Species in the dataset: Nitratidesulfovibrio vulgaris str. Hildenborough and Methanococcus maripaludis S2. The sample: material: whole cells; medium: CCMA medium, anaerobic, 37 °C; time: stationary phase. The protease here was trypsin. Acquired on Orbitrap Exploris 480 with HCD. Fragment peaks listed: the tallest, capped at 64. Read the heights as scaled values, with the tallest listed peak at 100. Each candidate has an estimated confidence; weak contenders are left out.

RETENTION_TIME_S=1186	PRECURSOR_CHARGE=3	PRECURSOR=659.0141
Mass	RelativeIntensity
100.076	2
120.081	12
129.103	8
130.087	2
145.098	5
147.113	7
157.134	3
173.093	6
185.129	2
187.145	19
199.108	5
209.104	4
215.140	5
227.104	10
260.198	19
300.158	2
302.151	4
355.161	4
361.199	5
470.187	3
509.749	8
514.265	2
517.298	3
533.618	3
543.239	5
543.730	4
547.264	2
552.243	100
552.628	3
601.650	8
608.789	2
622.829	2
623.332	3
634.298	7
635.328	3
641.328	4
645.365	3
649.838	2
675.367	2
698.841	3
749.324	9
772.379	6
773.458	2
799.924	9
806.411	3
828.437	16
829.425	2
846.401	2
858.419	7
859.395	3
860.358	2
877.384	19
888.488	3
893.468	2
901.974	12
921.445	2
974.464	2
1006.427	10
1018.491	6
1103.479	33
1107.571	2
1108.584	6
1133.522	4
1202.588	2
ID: ATFGPEKDQLDKQAADLK (near certain)
Modified residues: none
Monoisotopic mass: 1974.0058 Da
Precursor error: +7.4 ppm
Intensity explained: 31%
Organism: Nitratidesulfovibrio vulgaris
Measured neutral mass: 1974.020 Da
Residues whose order the peaks leave open: A1-T2, P5-K7, A14-D16
Marked peaks: 147.113 = y_1 | 260.198 = y_2 | 517.298 = y_5 | 645.365 = y_6 | 773.458 = y_7 | 888.488 = y_8 | 622.829 = y_11++ | 799.924 = y_14++ | 828.437 = y_15++ | 552.628 = y_15+++ | 901.974 = y_16++ | 601.650 = y_16+++ | 173.093 = b_2 | 846.401 = b_8 | 974.464 = b_9 | 1202.588 = b_11 | 858.419 = b_16++ | 129.103 = y_1-H2O | 130.087 = y_1-NH3 | 893.468 = y_16-NH3++ | 302.151 = b_3-H2O | 145.098 = a_2 | 300.158 = int ADL | 120.081 = Imm-F
Probably mixed in: TLPEQDSGEWR, 2+, precursor 659.31. Ions: 215.140 = b_2 | 361.199 = y_2 | 547.264 = y_4 | 634.298 = y_5 | 749.324 = y_6 | 877.384 = y_7 | 1006.427 = y_8 | 1103.479 = y_9